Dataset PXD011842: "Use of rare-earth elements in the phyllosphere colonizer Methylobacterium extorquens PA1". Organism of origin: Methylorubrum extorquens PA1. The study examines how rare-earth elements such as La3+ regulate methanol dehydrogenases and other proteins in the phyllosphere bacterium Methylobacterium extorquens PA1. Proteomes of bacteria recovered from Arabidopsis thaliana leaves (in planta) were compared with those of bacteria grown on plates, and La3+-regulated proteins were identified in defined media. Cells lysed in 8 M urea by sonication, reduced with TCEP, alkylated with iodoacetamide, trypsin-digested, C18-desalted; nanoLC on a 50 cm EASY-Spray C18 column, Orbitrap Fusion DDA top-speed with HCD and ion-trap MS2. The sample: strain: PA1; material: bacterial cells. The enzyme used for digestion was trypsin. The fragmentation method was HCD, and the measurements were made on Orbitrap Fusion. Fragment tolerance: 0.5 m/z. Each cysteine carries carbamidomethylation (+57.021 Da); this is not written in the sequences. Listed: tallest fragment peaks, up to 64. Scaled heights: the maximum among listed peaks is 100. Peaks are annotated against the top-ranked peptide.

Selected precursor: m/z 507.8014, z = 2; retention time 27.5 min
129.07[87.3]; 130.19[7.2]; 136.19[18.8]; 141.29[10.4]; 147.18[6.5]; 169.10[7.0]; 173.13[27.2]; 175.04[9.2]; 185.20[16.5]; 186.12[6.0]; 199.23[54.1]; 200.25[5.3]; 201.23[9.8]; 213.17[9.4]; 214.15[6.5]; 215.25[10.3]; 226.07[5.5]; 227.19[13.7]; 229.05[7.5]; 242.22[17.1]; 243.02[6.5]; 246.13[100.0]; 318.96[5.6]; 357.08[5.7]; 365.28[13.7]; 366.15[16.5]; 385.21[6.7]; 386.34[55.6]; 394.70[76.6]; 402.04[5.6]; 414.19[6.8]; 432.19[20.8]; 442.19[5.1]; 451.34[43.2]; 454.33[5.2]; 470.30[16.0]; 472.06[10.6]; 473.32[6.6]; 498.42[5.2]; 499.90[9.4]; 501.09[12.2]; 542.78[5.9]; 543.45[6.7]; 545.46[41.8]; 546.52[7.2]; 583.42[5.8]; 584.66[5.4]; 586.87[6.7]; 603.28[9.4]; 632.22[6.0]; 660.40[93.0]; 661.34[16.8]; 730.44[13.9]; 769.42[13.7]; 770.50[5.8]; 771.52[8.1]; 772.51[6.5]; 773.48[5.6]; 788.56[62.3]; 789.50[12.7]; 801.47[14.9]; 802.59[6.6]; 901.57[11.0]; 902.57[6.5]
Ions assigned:
mz,ion
175.04,y1
246.13,y2
432.19,y4
545.46,y5
660.40,y6
788.56,y7
394.70,y7^2+
901.57,y8
451.34,y8^2+
227.19,b2
470.30,b4
583.42,b5
769.42,b7
229.05,y2-NH3
414.19,y4-H2O
199.23,a2
546.52,y5 M+1
661.34,y6 M+1
789.50,y7 M+1
902.57,y8 M+1
What it could be:
  ILKDLADAR (very high)
PTMs: none
Molecular formula: C44H79N13O14
Monoisotopic mass: 1013.5869 Da
Share of listed intensity explained: 54%
Bond coverage: 7 of 8
Protein: S-adenosylmethionine synthase (metK, A9W731)
Residues: 148-156
Measured neutral mass: 1013.588 Da